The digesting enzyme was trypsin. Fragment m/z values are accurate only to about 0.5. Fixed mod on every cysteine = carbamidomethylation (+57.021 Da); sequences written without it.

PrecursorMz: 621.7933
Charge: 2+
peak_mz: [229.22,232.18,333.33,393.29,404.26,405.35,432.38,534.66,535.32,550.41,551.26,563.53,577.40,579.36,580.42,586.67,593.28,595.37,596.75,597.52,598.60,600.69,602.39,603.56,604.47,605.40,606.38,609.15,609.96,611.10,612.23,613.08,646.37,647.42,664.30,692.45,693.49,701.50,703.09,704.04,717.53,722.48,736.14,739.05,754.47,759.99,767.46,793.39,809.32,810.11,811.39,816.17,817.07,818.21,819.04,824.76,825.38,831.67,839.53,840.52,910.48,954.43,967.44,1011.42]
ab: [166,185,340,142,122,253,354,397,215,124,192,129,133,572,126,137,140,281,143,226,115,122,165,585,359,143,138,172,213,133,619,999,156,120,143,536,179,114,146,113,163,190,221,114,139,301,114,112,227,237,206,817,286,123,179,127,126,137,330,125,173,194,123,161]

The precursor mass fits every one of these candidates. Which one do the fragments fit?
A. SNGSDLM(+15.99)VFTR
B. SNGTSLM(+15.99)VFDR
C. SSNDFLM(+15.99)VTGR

Candidate C, SSNDFLM(+15.99)VTGR. Ion types: b and y; matched: 1 for A, 0 for B and 14 for C.

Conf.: firm
Peak identities: 613.08 [parent-H2O^2+] | 579.36 [y5] | 692.45 [y6] | 432.38 [y4] | 333.33 [y3] | 839.53 [y7] | 811.39 [b7] | 954.43 [y8] | 551.26 [b5] | 232.18 [y2] | 693.49 [y6 iso1] | 910.48 [b8] | 1011.42 [b9] | 646.37 [b6-H2O] | 664.30 [b6] | 580.42 [y5 iso1] | 840.52 [y7 iso1] | 404.26 [b4] | 793.39 [b7-H2O]